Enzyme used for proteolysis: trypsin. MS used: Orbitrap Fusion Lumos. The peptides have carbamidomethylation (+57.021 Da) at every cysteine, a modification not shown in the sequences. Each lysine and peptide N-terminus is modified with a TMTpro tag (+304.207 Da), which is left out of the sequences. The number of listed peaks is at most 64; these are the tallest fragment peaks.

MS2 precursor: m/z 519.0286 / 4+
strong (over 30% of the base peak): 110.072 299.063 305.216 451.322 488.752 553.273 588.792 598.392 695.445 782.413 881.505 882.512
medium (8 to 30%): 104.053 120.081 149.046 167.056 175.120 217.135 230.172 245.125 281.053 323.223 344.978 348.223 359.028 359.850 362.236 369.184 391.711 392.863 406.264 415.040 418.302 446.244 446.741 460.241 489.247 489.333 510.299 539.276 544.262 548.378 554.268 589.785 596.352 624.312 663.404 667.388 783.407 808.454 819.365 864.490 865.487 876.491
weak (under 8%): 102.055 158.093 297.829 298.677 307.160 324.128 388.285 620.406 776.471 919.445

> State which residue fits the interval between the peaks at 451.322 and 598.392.
A gap of 147.070 fits phenylalanine (F), residue mass 147.068.

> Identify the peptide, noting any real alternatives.
GPHADHGEAAMPFK
Confidence: 99%

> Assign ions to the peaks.
553.27 = b8^2, 451.32 = y1, 588.79 = b9^2, 598.39 = y2, 110.07 = immonium H, 488.75 = b7^2, 305.22 = tag ion, 695.45 = y3, 782.41 = b5, 104.05 = immonium M, 624.31 = b10^2, 460.24 = b6^2, 369.18 = b8^3, 391.71 = b5^2, 596.35 = b3, 348.22 = y3^2, 392.86 = b9^3, 362.24 = b1, 667.39 = b4, 544.26 = b8-H2O^2, 120.08 = immonium F, 102.06 = immonium E, 298.68 = b3^2, 307.16 = b6^3

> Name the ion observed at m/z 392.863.
Ion b9^3 is the peak at m/z 392.863: the first 9 residues (GPHADHGEA), charge 3+.